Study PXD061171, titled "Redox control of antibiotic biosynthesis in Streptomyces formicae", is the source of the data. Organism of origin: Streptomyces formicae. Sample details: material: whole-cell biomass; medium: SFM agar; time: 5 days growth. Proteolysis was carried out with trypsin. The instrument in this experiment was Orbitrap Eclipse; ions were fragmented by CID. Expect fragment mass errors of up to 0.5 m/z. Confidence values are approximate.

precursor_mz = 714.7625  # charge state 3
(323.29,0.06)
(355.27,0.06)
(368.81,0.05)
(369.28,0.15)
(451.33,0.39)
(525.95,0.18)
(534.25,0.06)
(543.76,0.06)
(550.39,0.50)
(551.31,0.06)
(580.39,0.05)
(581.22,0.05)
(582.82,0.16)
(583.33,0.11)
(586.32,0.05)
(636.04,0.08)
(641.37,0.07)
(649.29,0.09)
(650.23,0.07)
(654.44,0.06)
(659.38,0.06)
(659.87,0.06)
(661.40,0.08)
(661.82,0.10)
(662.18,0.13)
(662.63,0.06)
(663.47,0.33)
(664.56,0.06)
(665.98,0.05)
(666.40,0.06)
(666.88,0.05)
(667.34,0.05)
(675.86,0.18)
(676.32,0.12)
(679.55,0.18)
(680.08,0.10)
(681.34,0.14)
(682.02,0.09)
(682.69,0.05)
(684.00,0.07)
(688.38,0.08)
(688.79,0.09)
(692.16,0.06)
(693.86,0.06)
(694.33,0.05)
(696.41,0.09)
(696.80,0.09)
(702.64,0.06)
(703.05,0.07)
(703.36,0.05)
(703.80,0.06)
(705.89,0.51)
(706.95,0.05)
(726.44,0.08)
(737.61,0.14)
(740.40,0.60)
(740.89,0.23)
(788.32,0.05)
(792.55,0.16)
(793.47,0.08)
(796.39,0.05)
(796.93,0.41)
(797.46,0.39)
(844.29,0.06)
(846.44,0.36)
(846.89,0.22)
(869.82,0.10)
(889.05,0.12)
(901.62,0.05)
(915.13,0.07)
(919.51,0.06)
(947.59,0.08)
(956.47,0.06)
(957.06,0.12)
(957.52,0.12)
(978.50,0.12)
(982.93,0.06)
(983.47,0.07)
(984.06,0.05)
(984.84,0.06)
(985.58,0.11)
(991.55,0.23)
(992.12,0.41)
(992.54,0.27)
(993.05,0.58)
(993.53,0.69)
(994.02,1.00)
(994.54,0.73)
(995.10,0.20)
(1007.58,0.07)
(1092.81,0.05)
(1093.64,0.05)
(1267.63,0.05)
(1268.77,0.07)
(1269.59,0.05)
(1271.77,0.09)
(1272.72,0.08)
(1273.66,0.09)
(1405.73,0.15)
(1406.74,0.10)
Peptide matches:
#1 (tmtpro)-K(tmtpro)PSENWEIVK(tmtpro) [near certain]
Modified residues: a TMTpro tag on the N-terminus, a TMTpro tag on K1 and a TMTpro tag on K10 | Chemical formula: C80[13C]21H163N17[15N]6O26 | Theoretical neutral mass: 2141.2666 Da | Precursor mass error: -0.4 ppm | Share of listed intensity explained: 28% | Cleavages seen: 7 of 9 | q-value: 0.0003 | Organism: Streptomyces formicae | Observed mass: 2141.266 Da | Order taken from the database: P2-E4
Peak annotations: 451.33 y1 +K(tmtpro); 550.39 y2 +V; 663.47 y3 +I; 792.55 y4 +E; 978.50 y5 +W; 1405.73 y9; 703.36 y9++; 737.61 b1 +(tmtpro)-K(tmtpro); 369.28 b1++; 525.95 b4++ +PSE; 582.82 b5++ +N; 675.86 b6++ +W; 740.40 b7++ +E; 796.93 b8++ +I; 846.44 b9++ +V; 551.31 y2 13C; 664.56 y3 13C; 793.47 y4 13C; 1406.74 y9 13C